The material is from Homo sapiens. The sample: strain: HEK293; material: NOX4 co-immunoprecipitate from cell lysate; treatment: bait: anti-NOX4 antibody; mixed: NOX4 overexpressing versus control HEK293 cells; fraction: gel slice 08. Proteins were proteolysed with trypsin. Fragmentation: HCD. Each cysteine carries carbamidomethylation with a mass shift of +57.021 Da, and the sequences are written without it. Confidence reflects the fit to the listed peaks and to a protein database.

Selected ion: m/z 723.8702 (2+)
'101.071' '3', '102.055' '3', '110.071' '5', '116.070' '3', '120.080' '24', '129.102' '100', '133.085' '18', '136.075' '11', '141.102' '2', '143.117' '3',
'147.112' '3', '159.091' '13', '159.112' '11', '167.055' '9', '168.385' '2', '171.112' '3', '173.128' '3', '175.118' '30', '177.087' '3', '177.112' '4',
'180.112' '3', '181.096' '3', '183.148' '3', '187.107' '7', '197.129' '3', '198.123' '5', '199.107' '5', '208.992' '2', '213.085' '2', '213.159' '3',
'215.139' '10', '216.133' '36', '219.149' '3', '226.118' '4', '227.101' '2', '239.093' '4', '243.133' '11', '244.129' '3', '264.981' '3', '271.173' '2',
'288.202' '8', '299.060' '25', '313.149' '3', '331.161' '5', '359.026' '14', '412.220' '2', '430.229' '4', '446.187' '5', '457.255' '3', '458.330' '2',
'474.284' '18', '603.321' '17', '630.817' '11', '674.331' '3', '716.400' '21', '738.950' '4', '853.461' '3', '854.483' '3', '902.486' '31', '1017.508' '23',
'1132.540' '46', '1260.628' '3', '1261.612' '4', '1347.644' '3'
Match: VSKDDWLEWLR 99%
Mass error: -3.1 ppm | Share of listed intensity explained: 54% | Taxon: Homo sapiens | Precursor neutral mass: 1445.726 Da | Residues the ladder does not order: none
Peak identities: immonium E = 102.055, immonium W = 159.091, a2 = 159.112, y1 = 175.118, b2 = 187.107, int. SK-18 = 198.123, int. LE-28 = 215.139, int. SK = 216.133, int. LE = 243.133, int. KD = 244.129, y2-17 = 271.173, y2 = 288.202, int. SKD-18 = 313.149, int. SKD = 331.161, b4-18 = 412.220, b4 = 430.229, int. SKDD = 446.187, y3-17 = 457.255, y3 = 474.284, y4 = 603.321, y9(2+) = 630.817, y10(2+) = 674.331, y5 = 716.400, y6 = 902.486, y7 = 1017.508, y8 = 1132.540, y9 = 1260.628, y10 = 1347.644